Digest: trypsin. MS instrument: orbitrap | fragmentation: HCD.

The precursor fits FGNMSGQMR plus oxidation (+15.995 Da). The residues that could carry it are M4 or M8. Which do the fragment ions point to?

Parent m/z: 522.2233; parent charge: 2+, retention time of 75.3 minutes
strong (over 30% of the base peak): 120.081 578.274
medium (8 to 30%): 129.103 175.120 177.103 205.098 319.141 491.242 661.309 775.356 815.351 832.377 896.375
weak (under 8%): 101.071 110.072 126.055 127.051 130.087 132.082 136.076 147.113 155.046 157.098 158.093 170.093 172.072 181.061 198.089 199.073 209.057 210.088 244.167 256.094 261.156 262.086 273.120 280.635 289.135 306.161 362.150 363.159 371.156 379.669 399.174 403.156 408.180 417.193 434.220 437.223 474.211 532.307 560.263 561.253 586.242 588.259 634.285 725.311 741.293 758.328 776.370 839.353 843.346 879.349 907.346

The ions y2 at 306.161, y4 at 491.242 and y5 at 578.274 fit M4 and not M8. It is on M4, making the peptide FGNM[Oxidation]SGQMR.

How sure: 0.99
Peak annotations: 101.071 = imm(Q), 120.081 = imm(F), 158.093 = y1-NH3, 172.072 = int(GN), 175.120 = y1, 177.103 = a2, 205.098 = b2, 262.086 = int(NM[Oxidation]), 273.120 = int(SGQ), 280.635 = y5-H2O²⁺, 289.135 = y2-NH3, 306.161 = y2, 319.141 = b3, 363.159 = y6²⁺, 417.193 = y3-NH3, 434.220 = y3, 474.211 = y4-NH3, 491.242 = y4, 560.263 = y5-H2O, 561.253 = y5-NH3, 578.274 = y5, 661.309 = y6-CH4SO, 725.311 = y6, 775.356 = y7-CH4SO, 832.377 = y8-CH4SO, 839.353 = y7, 879.349 = y8-NH3, 896.375 = y8